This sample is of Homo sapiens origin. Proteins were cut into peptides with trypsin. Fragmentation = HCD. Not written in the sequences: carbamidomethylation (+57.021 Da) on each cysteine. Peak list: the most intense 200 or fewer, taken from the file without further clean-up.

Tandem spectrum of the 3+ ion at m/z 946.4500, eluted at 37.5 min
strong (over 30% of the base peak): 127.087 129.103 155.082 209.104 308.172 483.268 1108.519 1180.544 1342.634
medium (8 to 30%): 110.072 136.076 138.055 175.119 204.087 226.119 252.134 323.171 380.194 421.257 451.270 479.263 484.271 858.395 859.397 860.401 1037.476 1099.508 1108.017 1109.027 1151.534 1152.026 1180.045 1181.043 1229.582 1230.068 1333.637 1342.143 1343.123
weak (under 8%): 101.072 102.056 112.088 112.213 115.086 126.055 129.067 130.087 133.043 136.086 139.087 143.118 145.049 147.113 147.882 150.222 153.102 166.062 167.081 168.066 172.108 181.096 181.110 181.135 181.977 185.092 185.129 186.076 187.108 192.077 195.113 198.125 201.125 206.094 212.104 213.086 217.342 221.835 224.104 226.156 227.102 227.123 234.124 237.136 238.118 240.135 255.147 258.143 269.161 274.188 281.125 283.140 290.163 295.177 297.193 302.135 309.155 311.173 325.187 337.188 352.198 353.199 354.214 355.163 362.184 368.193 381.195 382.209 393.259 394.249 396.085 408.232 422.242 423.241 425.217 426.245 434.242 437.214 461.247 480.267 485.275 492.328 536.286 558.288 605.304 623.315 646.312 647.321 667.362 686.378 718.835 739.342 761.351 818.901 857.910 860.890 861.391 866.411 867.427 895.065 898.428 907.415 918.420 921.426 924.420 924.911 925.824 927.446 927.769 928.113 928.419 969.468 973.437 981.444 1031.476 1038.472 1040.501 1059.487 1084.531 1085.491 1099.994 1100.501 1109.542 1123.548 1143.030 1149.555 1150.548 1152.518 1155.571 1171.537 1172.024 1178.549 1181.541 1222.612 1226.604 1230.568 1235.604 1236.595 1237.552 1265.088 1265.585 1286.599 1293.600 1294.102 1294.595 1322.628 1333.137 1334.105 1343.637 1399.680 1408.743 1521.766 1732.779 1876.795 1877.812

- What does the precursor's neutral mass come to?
  2836.328 Da, i.e. (m/z − 1.00728) × 3.

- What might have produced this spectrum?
  GPPGAVGSPGVNGAPGEAGRDGNPGNDGPPGR, 0.99

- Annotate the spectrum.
  internal-GA-CO (101.072), imm. E (102.056), imm. R-NH3 (112.088), a2 (127.087), internal-GA (129.067), b2 (155.082), internal-SP-H2O (167.081), y1 (175.119), internal-SP (185.092), internal-PP (195.113), internal-NP (212.104), internal-PGA (226.119), internal-PGA isotope (227.123), b3-H2O (234.124), b3 (252.134), internal-GAPG (283.140), b4 (309.155), internal-PPGA (323.171), internal-PGAV (325.187), a5 (352.198), a5 isotope (353.199), internal-APGE (355.163), b5-H2O (362.184), internal-PGVN (368.193), b5 (380.194), b5 isotope (381.195), internal-PGAVG (382.209), internal-PPGAV (422.242), internal-PGVNG (425.217), y4 (426.245), a6 (451.270), b6-H2O (461.247), b6 (479.263), b6 isotope (480.267), y5 (483.268), y5 isotope (484.271), y5 2nd isotope (485.275), b7 (536.286), b8-H2O (605.304), b8 (623.315), y15 2+ (718.835), y18 2+ (860.401), y9 (866.411), y20 2+ (924.420), y31 3+ (927.446), y21 2+ (981.444), y11 (1037.476), y11 isotope (1038.472), y23 2+ (1059.487), y24-NH3 2+ (1099.508), y24 2+ (1108.017), y24 2+ isotope (1108.519), y24 2+ 2nd isotope (1109.027), y25-NH3 2+ (1143.030), y25 2+ (1151.534), y25 2+ isotope (1152.026), y25 2+ 2nd isotope (1152.518), y26-NH3 2+ (1171.537), y26 2+ (1180.045), y26 2+ isotope (1180.544), y26 2+ 2nd isotope (1181.043), y26 2+ 3rd isotope (1181.541), y27 2+ (1229.582), y28 2+ (1265.088), y28 2+ isotope (1265.585), y29 2+ (1293.600), y29 2+ isotope (1294.102), y29 2+ 2nd isotope (1294.595), y30-H2O 2+ (1333.137), y30 2+ (1342.143), y30 2+ isotope (1342.634)